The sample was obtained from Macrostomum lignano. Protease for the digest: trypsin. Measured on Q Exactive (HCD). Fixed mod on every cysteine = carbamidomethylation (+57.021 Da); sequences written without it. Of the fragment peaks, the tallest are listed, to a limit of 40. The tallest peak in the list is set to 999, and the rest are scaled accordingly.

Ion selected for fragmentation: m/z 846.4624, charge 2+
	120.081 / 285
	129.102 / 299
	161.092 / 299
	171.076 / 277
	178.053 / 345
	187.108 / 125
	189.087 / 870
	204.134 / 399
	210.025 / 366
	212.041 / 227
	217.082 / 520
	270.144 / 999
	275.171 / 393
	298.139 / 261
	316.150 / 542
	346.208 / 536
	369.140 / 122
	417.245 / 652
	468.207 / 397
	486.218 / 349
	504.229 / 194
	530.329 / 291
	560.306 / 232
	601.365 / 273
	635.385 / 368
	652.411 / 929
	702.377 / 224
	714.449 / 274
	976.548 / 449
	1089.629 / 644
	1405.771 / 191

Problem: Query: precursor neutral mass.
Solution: 1690.910 Da, the result of (m/z minus 1.00728) times 2.

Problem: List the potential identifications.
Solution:
1. TSVSEVLDFLALAAAGK - 99%

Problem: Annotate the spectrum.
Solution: 120.08 -> immonium F; 129.10 -> y1-H2O; 161.09 -> a2; 171.08 -> b2-H2O; 187.11 -> y2-NH3; 189.09 -> b2; 204.13 -> y2; 217.08 -> int(SE); 270.14 -> b3-H2O; 275.17 -> y3; 298.14 -> int(VSE-H2O); 316.15 -> int(VSE); 346.21 -> y4; 417.25 -> y5; 486.22 -> b5-H2O; 504.23 -> b5; 530.33 -> y6; 601.37 -> y7; 714.45 -> y8; 976.55 -> y10; 1089.63 -> y11

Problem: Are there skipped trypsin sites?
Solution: No missed cleavages.